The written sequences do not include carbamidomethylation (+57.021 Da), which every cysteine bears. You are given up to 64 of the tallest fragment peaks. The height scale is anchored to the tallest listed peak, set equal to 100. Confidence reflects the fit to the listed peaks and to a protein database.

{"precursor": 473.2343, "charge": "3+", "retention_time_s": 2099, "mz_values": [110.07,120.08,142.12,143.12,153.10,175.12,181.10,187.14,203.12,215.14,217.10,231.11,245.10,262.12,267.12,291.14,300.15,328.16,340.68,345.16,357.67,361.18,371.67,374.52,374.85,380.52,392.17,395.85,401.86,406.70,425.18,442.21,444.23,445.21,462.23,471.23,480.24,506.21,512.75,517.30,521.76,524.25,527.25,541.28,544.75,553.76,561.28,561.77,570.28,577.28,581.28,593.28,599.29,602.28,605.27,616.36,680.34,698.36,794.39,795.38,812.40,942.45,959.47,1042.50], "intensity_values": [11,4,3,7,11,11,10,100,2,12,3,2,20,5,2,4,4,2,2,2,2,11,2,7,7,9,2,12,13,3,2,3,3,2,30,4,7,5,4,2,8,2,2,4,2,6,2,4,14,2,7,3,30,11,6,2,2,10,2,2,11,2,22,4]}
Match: TLPM(+15.99)FNVHTGER
Estimated confidence: 99%
Next best: none
Mods: oxidation on M4 | Elemental formula: C61H96N18O19S | Explained intensity: 80% | Bonds covered: 9 of 11 | Protein match: Alpha-sarcoglycan (SGCA, Q16586) | Protein positions: 359-370 | Protein's organism: Homo sapiens | Neutral mass: 1416.681 Da | Stretches of unproven order: T1-L2, G10-E11
Labelled peaks:
y1 175.12
y3 361.18
y3^2 181.10
y4 462.23
y5 599.29
y5^2 300.15
y6 698.36
y7 812.40
y7^2 406.70
y8 959.47
y8^2 480.24
y9^2 553.76
y10^2 602.28
y10^3 401.86
b2 215.14
y4-NH3 445.21
y5-H2O 581.28
y5-H2O^2 291.14
y6-H2O 680.34
y6-H2O^2 340.68
y7-H2O 794.39
y7-NH3 795.38
y8-NH3 942.45
y8-H2O^2 471.23
y9-CH4SO 1042.50
y9-CH4SO^2 521.76
y9-H2O^2 544.75
y10-CH4SO^2 570.28
y10-H2O^2 593.28
a2 187.14
PM(+15.99)-CO internal 217.10
PM(+15.99) internal 245.10
FN internal 262.12
PM(+15.99)F internal 392.17
HTGE internal 425.18
PM(+15.99)FN internal 506.21
PM(+15.99)FNV internal 605.27
immonium H 110.07
immonium F 120.08

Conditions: The sample was obtained from Homo sapiens. Ions fragmented via HCD.